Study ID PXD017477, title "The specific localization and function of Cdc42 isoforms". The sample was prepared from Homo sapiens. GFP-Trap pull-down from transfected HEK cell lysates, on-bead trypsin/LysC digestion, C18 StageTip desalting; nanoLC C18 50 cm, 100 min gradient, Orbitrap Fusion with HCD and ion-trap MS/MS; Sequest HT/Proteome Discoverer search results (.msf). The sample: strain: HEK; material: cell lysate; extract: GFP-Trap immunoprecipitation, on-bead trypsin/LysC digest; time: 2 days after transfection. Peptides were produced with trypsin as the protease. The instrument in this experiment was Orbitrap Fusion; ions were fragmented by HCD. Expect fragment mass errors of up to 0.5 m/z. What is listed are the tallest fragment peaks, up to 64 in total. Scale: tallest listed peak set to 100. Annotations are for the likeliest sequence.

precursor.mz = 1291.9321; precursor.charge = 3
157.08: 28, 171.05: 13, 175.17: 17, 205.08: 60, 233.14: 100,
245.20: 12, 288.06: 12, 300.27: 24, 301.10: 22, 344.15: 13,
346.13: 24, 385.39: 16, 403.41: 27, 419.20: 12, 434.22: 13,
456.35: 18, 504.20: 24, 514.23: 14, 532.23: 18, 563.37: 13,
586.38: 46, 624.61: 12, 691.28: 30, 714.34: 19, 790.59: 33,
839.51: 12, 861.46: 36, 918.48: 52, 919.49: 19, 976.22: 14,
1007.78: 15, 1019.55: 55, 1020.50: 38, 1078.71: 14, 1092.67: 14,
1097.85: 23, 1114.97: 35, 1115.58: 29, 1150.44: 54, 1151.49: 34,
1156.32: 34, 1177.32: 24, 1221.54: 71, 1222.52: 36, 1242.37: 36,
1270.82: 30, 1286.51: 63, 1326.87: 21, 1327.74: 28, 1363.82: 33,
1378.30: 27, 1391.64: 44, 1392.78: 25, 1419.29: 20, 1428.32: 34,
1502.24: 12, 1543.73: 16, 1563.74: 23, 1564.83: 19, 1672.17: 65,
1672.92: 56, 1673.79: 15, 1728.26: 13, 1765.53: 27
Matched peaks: y1 +R (175.17), y3 +QM (434.22), y4 +E (563.37), y5 +Q (691.28), y6 +V (790.59), y7 +A (861.46), y8 +G (918.48), y9 +T (1019.55), y10 +M (1150.44), y11 +A (1221.54), y13 +GL (1391.64), y15 +GD (1563.74), y32++ (1672.17), y32+++ (1114.97), y34+++ +GE (1177.32), b2 +TM (233.14), b3 +I (346.13), b4 +G (403.41), b5 +E (532.23), b22++ (1156.32), b24++ +GD (1242.37), b25++ +G (1270.82), b28++ +LAM (1428.32), y1-H2O (157.08), b5-H2O (514.23), b28-H2O++ (1419.29), a2 (205.08), a5 (504.20), y8 isotope (919.49), y9 isotope (1020.50), y10 isotope (1151.49), y11 isotope (1222.52), y13 isotope (1392.78), y15 isotope (1564.83)
Best hit: TMIGEPMNFVHLTHIGSGEMGAGDGLAMTGAVQEQMR, 99%
Calculated mass: 3872.7776 Da
Mass error: -0.8 ppm
Explained intensity: 65%
Bonds covered: 17 of 36
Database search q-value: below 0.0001
Measured neutral mass: 3872.774 Da
Order taken from the database: T1-M2, P6-A22, G23-D24, Q35-M36